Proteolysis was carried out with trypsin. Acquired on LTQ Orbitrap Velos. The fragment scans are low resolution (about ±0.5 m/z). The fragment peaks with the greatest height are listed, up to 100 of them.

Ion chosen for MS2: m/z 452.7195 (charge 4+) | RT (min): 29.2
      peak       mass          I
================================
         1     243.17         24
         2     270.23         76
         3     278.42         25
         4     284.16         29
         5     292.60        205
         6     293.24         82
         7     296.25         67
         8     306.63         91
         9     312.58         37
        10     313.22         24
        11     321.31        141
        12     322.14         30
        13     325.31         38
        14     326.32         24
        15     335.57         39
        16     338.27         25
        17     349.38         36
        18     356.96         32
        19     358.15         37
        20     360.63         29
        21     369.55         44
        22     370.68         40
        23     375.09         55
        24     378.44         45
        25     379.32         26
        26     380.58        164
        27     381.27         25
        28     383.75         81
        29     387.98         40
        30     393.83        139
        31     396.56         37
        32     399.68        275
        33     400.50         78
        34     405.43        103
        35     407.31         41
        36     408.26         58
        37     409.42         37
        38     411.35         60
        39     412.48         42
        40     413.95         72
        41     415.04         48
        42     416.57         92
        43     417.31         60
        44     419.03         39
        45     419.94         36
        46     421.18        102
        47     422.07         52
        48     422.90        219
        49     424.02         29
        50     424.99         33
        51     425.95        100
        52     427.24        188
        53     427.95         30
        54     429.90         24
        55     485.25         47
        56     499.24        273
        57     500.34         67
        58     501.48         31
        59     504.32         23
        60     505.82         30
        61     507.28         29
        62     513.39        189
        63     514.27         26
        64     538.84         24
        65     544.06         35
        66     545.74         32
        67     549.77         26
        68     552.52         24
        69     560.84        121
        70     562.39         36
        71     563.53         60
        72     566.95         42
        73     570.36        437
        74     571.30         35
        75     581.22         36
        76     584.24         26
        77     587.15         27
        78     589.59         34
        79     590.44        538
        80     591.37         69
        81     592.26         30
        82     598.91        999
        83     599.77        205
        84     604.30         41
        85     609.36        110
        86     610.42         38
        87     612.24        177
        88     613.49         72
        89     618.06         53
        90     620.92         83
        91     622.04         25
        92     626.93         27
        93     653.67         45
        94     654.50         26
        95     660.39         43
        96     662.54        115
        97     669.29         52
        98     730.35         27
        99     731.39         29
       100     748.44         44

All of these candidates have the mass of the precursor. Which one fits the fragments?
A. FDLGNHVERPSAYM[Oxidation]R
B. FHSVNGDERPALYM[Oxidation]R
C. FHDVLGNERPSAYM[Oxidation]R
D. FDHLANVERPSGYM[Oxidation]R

Option C, FHDVLGNERPSAYM[Oxidation]R. How many b and y ions match? 13 for A, 16 for B, 20 for C and 17 for D.

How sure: almost certain, 99%
Fragment assignments: b5++ at 306.63, y9+++ at 380.58, y10+++ at 399.68, y3 at 485.25, b4 at 499.24, b4 isotope at 500.34, y8++ at 513.39, y9++ at 570.36, y10++ at 598.91, b5 at 612.24, b12++ at 662.54, b6 at 669.29